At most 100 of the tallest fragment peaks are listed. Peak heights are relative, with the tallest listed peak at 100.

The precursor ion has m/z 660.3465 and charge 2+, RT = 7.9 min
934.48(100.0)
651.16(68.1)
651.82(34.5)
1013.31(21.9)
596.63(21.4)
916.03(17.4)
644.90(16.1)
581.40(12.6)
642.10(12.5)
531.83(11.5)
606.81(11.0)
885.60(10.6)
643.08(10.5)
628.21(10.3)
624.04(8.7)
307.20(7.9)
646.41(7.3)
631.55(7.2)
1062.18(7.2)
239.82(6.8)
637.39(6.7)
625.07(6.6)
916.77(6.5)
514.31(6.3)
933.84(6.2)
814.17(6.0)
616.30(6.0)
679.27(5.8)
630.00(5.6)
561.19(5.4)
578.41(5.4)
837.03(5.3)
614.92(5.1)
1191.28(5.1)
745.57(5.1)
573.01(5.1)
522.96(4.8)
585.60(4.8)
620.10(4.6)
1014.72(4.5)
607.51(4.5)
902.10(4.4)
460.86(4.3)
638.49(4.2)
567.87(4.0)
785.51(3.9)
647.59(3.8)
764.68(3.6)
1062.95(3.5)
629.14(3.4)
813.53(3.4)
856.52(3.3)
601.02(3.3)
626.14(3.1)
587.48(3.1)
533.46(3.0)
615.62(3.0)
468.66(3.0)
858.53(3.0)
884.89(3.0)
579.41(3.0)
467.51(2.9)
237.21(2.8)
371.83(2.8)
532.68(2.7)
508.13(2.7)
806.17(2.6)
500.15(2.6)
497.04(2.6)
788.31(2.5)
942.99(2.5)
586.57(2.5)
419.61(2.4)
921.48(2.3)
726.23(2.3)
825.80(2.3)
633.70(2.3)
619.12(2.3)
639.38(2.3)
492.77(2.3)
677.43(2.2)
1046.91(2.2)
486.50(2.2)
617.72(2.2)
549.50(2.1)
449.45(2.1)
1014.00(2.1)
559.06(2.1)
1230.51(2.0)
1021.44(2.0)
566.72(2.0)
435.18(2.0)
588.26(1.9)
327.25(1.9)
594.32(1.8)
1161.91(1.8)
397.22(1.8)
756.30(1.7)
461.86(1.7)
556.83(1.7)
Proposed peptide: ASVKPIC[Carbamidomethyl]EKC[Carbamidomethyl]K
Chance of being right: 99%
Runners-up: none found
Theoretical neutral mass: 1318.6737 Da | Error: +3.6 ppm | Intensity explained: 38% | Cleavages seen: 6 of 10 | Protein match: Large ribosomal subunit protein bL36 (rpmJ, A0A2T5IP80) | Position in protein: 5-15 | Taxon: Trichococcus patagoniensis | Neutral mass: 1318.678 Da | Order not shown by the fragments: A1-S2, P5-I6, C7-E8, C10-K11
Ions assigned: 307.20 y2; 934.48 y7; 531.83 y8²⁺; 581.40 y9²⁺; 596.63 b6; 885.60 b8; 1013.31 b9; 578.41 b6-H2O; 651.16 prec-H2O²⁺

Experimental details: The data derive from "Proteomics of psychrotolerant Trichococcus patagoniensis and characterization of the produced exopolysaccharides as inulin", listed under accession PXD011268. The sample under study is from Trichococcus patagoniensis. Sample details: strain: DSM 18806T; material: cells; treatment: growth at 30 °C; extract: French press lysate, in-gel tryptic digest; fraction: gel slice d. The proteins underwent trypsin digestion. Mass spectrometer: LTQ Orbitrap. Fragmentation method: CID. Fragment m/z values are accurate only to about 0.5.